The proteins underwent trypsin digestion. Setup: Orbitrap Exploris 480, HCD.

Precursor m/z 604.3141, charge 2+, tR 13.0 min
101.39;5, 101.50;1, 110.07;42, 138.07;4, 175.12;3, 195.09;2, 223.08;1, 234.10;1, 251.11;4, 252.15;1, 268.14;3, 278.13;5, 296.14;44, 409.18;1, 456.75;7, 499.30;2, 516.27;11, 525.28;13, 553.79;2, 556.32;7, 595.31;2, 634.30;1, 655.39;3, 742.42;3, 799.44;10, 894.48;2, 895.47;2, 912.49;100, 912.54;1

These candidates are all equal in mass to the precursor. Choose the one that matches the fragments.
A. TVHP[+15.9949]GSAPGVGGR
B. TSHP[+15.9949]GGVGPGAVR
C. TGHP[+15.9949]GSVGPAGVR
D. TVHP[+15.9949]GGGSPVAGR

(C)
b and y ions with a match: 2 for A, 5 for B, 12 for C and 3 for D.

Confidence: fairly confident, 90%
Peak assignments: y10 = 912.49 | b3 = 296.14 | imm. H = 110.07 | y11++ = 525.28 | y11-H2O++ = 516.27 | y9 = 799.44 | y6 = 556.32 | y10++ = 456.75 | b3-H2O = 278.13 | int(HP[+15.9949]) = 251.11 | y8 = 742.42 | a3 = 268.14 | y1 = 175.12 | y7 = 655.39 | p-H2O++ = 595.31 | int(GH) = 195.09 | y5 = 499.30 | y10-NH3 = 895.47 | y12++ = 553.79 | y10-H2O = 894.48 | b7-H2O = 634.30 | b4 = 409.18